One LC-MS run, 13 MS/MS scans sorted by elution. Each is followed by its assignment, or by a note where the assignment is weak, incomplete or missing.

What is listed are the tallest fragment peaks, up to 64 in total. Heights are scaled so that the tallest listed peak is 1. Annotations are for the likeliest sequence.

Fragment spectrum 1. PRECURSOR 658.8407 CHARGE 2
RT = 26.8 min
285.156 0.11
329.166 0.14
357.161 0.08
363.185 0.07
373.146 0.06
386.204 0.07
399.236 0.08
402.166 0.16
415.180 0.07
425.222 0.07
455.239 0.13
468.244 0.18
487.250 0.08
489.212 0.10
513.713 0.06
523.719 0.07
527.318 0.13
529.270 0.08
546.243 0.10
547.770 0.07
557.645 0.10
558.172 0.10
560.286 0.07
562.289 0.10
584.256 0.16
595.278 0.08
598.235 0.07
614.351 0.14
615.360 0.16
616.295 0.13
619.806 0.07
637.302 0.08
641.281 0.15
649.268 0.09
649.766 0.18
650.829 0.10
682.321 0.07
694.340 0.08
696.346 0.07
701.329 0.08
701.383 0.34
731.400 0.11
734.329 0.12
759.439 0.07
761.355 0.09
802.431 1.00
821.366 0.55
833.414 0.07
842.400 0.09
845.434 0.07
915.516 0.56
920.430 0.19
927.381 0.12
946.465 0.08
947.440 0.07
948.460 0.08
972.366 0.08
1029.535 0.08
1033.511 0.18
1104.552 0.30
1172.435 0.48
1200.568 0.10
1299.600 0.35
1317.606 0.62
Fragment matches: y5 at 527.318, y6 at 614.351, y7 at 701.383, y8 at 802.431, y9 at 915.516, b4 at 402.166, b6 at 616.295
Assignment: SGEQITSSPVSPK (prob. 90%)
Modified residues: none
Precursor mass error: +3.7 ppm
Cleavages seen: 5 of 12
Neutral mass: 1315.667 Da
Order taken from the database: S1-Q4, P9-K13

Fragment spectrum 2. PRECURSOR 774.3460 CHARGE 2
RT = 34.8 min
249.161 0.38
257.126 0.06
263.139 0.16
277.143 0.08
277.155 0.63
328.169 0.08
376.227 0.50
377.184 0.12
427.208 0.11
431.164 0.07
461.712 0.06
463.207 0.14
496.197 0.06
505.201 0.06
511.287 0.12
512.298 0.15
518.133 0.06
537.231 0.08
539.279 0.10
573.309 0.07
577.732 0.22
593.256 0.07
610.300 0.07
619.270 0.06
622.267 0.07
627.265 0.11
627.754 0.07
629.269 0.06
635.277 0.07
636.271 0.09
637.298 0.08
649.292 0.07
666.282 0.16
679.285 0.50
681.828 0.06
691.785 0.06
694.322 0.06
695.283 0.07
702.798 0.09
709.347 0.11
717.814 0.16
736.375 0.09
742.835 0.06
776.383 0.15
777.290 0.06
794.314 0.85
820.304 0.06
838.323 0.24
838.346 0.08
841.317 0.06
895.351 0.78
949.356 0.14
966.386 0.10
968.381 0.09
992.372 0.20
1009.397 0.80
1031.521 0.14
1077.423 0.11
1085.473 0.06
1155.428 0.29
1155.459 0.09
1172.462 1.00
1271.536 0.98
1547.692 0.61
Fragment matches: y3 at 463.207, y5 at 679.285, y6 at 794.314, y7 at 895.351, y8 at 1009.397, y8(2+) at 505.201, y9 at 1172.462, y10 at 1271.536, y10(2+) at 636.271, y11(2+) at 717.814, b2 at 277.155, b3 at 376.227, b4 at 539.279, b9 at 1085.473, y6-NH3 at 777.290, y8-NH3 at 992.372, y8-H2O(2+) at 496.197, y9-NH3 at 1155.428, y9-H2O(2+) at 577.732, y10-H2O(2+) at 627.265, y10-NH3(2+) at 627.754, b6-H2O at 736.375, a2 at 249.161, int. YV at 263.139, int. VYN at 377.184
Assignment: LYVYNTDTDNC[Propionamide]R (prob. 99%)
Modified residues: propionamide on C11
Precursor mass error: +3.4 ppm
Cleavages seen: 8 of 11
Neutral mass: 1546.677 Da
Order taken from the database: T8-D9, N10-R12

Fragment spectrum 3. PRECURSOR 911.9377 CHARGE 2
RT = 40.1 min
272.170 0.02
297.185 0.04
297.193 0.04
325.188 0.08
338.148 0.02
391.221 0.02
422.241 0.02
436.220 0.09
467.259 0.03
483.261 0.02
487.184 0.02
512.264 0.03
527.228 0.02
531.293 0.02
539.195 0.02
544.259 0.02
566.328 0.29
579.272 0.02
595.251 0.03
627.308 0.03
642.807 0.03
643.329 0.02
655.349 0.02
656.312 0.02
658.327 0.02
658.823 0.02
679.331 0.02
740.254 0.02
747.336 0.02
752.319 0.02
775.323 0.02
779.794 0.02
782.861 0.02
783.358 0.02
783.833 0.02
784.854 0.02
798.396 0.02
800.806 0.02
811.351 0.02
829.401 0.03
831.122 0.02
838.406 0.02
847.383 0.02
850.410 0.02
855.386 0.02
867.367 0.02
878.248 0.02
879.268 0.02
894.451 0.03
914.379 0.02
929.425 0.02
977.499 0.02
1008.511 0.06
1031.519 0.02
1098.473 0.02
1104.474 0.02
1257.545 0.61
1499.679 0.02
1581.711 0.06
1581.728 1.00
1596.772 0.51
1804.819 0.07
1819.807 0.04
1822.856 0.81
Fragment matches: y2 at 272.170, y5 at 483.261, y9 at 929.425, y12 at 1257.545, y16 at 1581.728, y17(2+) at 855.386, b5 at 467.259, b6 at 566.328, b9 at 894.451, y16-NH3(2+) at 782.861, p at 1822.856, int. PGAV at 325.188, int. PGAVP at 422.241, y16-NH3(2+)+i at 783.358
Assignment: IQPGAVPGC[Propionamide]NNSMPGGPR (prob. 90%)
Modified residues: propionamide on C9
Precursor mass error: -0.3 ppm
Cleavages seen: 7 of 17
Neutral mass: 1821.861 Da
Order taken from the database: P3-A5, P7-C9, N10-M13, P14-G16, P17-R18

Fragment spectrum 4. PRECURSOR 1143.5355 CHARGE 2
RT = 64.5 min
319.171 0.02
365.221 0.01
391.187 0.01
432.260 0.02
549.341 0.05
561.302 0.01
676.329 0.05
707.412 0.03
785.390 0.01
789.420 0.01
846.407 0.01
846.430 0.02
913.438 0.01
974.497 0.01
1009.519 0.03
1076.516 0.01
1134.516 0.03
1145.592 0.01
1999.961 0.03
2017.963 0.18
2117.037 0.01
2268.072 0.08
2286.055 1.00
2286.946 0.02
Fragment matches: y3 at 319.171, y4 at 432.260, b7 at 785.390, b8 at 913.438, b9 at 1076.516, p-H2O(2+) at 1134.516, p at 2286.055
Assignment: VPVESC[Propionamide]VQYTSC[Propionamide]ELC[Propionamide]LGSR (prob. 90%)
Modified residues: propionamide on C6, propionamide on C12 and propionamide on C15
Precursor mass error: +3.2 ppm
Cleavages seen: 5 of 18
Neutral mass: 2285.056 Da
Order taken from the database: V1-V7, T10-C15, G17-R19

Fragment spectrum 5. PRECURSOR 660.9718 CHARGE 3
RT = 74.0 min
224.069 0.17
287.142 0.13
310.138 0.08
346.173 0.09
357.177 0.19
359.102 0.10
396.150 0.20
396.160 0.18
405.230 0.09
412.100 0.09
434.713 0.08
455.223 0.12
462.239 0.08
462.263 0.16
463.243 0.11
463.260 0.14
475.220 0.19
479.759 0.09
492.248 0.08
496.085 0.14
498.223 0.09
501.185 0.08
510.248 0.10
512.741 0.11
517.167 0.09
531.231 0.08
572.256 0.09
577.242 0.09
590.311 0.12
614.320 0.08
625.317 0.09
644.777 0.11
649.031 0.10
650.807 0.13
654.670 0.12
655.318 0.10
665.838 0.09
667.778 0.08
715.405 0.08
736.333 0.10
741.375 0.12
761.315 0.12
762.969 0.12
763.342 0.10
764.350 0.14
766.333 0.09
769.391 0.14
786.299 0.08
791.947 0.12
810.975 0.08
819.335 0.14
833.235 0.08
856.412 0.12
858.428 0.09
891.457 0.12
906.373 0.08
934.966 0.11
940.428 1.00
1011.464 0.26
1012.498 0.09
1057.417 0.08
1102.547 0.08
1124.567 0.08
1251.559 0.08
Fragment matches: y3 at 405.230, y5 at 625.317, y8 at 940.428, y9 at 1011.464, y10 at 1124.567, b4 at 357.177, int. YYC[Propionamide] at 501.185
Assignment: DAGIYYC[Propionamide]LASNNYGMVR (prob. 90%)
Modified residues: propionamide on C7
Precursor mass error: +3.3 ppm
Cleavages seen: 6 of 16
Neutral mass: 1979.894 Da
Order taken from the database: D1-I4, Y5-C7, S10-N12, Y13-G14, M15-R17

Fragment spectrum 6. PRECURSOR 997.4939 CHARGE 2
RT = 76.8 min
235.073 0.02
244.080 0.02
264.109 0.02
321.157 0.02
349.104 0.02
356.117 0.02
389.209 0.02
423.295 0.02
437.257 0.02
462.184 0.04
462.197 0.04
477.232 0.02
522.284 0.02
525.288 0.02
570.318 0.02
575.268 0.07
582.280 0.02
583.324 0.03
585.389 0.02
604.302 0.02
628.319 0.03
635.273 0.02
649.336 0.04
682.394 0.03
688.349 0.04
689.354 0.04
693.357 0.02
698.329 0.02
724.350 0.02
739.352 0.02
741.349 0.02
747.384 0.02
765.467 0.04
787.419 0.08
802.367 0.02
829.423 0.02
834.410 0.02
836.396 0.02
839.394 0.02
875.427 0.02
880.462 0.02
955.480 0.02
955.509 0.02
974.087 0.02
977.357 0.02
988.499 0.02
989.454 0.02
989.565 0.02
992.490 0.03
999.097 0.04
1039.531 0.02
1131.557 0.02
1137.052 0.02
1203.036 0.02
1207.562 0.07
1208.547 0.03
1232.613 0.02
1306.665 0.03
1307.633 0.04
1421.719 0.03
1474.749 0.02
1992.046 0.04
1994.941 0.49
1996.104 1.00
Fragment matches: y2 at 321.157, y5 at 649.336, y10 at 1207.562, b2 at 349.104, b3 at 462.184, b4 at 575.268, b5 at 688.349, b6 at 787.419, p-H2O(2+) at 988.499
Assignment: C[Propionamide]C[Propionamide]LLLVSEDNLQLSC[Propionamide]K (prob. 90%)
Modified residues: propionamide on C1, propionamide on C2 and propionamide on C15
Precursor mass error: +2.5 ppm
Cleavages seen: 7 of 15
Neutral mass: 1992.973 Da
Order taken from the database: S7-L11, Q12-S14, C15-K16

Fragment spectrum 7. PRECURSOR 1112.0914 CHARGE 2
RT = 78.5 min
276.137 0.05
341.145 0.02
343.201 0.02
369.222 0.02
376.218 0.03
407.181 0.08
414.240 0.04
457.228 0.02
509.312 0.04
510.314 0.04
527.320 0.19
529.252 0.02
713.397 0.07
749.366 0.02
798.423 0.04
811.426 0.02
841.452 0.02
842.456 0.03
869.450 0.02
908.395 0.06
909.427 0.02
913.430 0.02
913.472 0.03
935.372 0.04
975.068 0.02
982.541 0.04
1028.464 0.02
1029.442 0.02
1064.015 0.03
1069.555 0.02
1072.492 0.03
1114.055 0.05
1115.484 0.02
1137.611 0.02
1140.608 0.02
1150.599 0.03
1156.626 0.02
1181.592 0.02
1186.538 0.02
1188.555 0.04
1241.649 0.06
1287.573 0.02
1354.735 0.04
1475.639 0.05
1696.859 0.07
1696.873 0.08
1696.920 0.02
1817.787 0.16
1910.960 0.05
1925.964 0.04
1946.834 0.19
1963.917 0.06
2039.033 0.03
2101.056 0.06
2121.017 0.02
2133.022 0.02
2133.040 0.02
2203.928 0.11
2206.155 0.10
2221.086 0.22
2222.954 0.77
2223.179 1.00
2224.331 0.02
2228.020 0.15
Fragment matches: y7 at 713.397, y8 at 841.452, y10 at 1069.555, y11 at 1140.608, y12 at 1241.649, y13 at 1354.735, y16 at 1696.873, y18 at 1925.964, y19 at 2039.033, b5 at 527.320, b7 at 798.423, b8 at 869.450, b9 at 982.541, b5-H2O at 509.312, b11-NH3 at 1137.611, p at 2223.179
Assignment: LALTQPC[Propionamide]ALTALDQGPSPSLR (prob. 99%)
Modified residues: propionamide on C7
Precursor mass error: -2.1 ppm
Cleavages seen: 10 of 20
Neutral mass: 2222.168 Da
Order taken from the database: L1-A2, T4-Q5, P6-C7, L12-D13, G15-R21

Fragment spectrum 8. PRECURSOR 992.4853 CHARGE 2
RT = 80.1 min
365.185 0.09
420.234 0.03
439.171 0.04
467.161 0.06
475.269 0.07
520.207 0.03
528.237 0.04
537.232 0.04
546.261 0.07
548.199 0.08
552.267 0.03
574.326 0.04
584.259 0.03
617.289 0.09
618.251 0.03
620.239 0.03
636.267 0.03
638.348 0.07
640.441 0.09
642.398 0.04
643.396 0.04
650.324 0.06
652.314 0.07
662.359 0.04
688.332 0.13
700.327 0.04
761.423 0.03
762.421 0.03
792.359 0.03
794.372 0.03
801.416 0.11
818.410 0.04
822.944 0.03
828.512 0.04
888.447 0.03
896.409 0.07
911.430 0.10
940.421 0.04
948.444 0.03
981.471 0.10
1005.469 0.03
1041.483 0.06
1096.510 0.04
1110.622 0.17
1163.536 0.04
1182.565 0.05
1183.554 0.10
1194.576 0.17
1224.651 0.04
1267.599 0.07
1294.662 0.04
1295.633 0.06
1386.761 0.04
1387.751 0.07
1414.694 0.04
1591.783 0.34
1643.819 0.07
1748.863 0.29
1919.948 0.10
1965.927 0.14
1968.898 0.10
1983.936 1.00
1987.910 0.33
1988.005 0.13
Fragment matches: y4 at 475.269, y5 at 574.326, y10 at 1182.565, y11 at 1295.633, y16 at 1748.863, b5 at 546.261, b6 at 617.289, b7 at 688.332, b8 at 801.416, b9 at 888.447, b5-H2O at 528.237
Assignment: AYPDVAALSDGYWVVSNR at M+1 (prob. 85%)
Modified residues: none
Cleavages seen: 8 of 17
Neutral mass: 1982.956 Da (M+1 peak)
Order taken from the database: A1-Y2, P3-V5, D10-W13, V15-R18

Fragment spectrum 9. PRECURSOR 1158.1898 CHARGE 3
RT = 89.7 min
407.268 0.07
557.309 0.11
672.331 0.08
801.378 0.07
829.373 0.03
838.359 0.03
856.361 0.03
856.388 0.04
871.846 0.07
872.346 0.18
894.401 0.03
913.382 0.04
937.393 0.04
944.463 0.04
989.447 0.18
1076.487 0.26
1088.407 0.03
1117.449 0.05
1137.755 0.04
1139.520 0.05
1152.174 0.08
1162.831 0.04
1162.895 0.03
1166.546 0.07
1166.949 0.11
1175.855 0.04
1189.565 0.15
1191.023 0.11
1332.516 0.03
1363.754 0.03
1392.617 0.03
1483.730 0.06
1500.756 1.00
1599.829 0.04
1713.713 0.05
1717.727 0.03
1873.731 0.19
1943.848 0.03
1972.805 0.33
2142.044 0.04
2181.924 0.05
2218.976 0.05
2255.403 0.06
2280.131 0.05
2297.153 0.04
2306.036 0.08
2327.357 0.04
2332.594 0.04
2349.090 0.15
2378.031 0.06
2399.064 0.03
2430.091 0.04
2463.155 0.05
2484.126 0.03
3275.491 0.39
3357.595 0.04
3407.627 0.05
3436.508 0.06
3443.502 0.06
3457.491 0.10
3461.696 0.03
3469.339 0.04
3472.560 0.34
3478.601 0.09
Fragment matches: y5 at 557.309, y6 at 672.331, y7 at 801.378, y9 at 989.447, y10 at 1076.487, y11 at 1189.565, y14 at 1500.756, y15 at 1599.829, y19 at 2142.044, b8 at 856.361, b9 at 913.382, b16 at 1873.731, b17 at 1972.805, b22 at 2484.126, y14-NH3 at 1483.730, b8-H2O at 838.359, p-H2O(3+) at 1152.174, p at 3472.560
Assignment: FC[Propionamide]AGGSYVGEDC[Propionamide]PQWMVPITISTSEDPNQAK (prob. 90%)
Modified residues: propionamide on C2 and propionamide on C12
Precursor mass error: +1.6 ppm
Cleavages seen: 11 of 30
Neutral mass: 3471.548 Da
Order taken from the database: F1-V8, E10-C12, P13-M16, P18-T20, T23-S24, P27-K31

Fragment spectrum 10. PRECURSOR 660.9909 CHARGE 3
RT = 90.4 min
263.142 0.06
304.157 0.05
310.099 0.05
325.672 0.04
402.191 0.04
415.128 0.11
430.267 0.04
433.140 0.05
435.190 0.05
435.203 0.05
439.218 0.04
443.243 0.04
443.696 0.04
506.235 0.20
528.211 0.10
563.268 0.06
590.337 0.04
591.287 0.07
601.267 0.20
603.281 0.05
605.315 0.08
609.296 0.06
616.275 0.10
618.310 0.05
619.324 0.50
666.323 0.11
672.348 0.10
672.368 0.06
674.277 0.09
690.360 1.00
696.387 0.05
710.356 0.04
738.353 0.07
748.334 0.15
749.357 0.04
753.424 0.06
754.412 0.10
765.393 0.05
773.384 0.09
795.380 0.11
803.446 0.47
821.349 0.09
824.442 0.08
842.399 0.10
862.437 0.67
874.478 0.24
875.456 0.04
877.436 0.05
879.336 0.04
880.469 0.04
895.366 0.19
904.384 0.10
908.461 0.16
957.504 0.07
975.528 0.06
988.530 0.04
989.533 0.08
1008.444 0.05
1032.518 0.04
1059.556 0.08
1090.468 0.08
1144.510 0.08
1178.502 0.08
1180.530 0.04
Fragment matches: y2 at 304.157, y3 at 435.203, y4 at 506.235, y5 at 619.324, y6 at 690.360, y7 at 803.446, y8 at 874.478, y9 at 988.530, y10 at 1059.556, b3 at 433.140, b5 at 674.277, b6 at 821.349, b10 at 1178.502, y6-H2O at 672.348, b3-H2O at 415.128, b4-H2O at 528.211, b7-H2O at 904.384, b9-NH3 at 1090.468, int. C[Propionamide]LQF at 563.268
Assignment: EEC[Propionamide]LQFTANALALAMER (prob. 99%)
Modified residues: propionamide on C3
Precursor mass error: +3.2 ppm
Cleavages seen: 12 of 16
Neutral mass: 1979.951 Da
Order taken from the database: E1-C3, L4-Q5, E16-R17

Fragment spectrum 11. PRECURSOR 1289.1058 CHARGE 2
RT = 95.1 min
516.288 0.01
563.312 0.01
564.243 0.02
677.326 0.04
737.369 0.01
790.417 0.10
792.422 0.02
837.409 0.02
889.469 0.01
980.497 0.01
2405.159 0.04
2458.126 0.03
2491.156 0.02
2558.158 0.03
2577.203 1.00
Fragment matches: y9 at 837.409, y23 at 2405.159, b5 at 564.243, b6 at 677.326, b7 at 790.417, p at 2577.203
Assignment: GDPFFILPSFQSESSTPSTGGFSGK (prob. 60%)
Neutral mass: 2576.197 Da

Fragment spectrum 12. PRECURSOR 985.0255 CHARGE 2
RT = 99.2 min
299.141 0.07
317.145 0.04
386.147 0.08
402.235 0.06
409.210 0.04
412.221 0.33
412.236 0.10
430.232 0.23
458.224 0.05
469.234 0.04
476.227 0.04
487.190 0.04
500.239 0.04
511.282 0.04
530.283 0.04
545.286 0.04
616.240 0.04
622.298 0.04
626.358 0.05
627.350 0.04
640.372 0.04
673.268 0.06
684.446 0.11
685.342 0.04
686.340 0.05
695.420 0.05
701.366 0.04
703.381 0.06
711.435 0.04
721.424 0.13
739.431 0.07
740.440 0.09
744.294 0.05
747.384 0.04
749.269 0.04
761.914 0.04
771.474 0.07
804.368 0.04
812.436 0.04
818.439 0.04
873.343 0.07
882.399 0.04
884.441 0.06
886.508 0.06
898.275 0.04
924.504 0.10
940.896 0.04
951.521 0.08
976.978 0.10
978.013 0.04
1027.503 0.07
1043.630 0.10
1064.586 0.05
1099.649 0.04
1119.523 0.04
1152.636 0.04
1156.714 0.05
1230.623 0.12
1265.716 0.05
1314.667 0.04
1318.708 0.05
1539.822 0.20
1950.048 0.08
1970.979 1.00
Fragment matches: y4 at 476.227, y11 at 1230.623, y14 at 1539.822, b4 at 317.145, b5 at 430.232, b7 at 640.372, b8 at 739.431, b10 at 924.504, b12 at 1152.636, b13 at 1265.716, y4-H2O at 458.224, y6-H2O at 686.340, b4-H2O at 299.141, b5-H2O at 412.221, b8-H2O at 721.424, a5 at 402.235, a8 at 711.435
Assignment: SGATIPLVGQDIIDLQTEV (prob. 90%)
Modified residues: none
Precursor mass error: -2.6 ppm
Cleavages seen: 8 of 18
Neutral mass: 1968.036 Da
Order taken from the database: S1-T4, P6-L7, G9-Q10, D11-I12, D14-L15, Q16-V19

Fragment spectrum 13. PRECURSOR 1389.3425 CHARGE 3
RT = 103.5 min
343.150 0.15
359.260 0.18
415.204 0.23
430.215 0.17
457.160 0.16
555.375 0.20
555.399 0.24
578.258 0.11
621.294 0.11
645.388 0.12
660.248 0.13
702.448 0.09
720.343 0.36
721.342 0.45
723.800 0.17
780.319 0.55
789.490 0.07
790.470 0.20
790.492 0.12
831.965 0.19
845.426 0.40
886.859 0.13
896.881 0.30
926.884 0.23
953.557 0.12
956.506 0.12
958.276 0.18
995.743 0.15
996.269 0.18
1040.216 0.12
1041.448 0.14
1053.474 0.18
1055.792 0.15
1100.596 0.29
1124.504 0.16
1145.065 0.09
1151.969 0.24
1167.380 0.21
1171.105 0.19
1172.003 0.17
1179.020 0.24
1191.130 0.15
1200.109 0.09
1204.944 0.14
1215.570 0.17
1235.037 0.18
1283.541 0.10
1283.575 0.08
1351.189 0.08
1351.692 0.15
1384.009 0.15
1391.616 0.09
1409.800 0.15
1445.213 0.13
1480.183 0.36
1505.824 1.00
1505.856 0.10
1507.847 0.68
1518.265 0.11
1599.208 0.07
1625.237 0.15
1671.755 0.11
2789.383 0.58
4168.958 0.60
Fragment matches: y3 at 359.260, y6 at 702.448, y7 at 789.490, y13 at 1505.824, y17(2+) at 956.506, y25(2+) at 1351.189, b3 at 415.204, b6 at 720.343, y25(2+)+i at 1351.692
Assignment: DIWFGTPEGEFVSM[Oxidation]GVISDGNSYGVPDDLLYSFPVVIK (prob. 60%)
Neutral mass: 4165.006 Da

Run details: Organism(s): Homo sapiens. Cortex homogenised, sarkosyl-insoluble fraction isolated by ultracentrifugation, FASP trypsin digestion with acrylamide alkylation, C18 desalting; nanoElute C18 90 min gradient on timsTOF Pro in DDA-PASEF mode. Proteolysis: trypsin. Spectra from timsTOF Pro.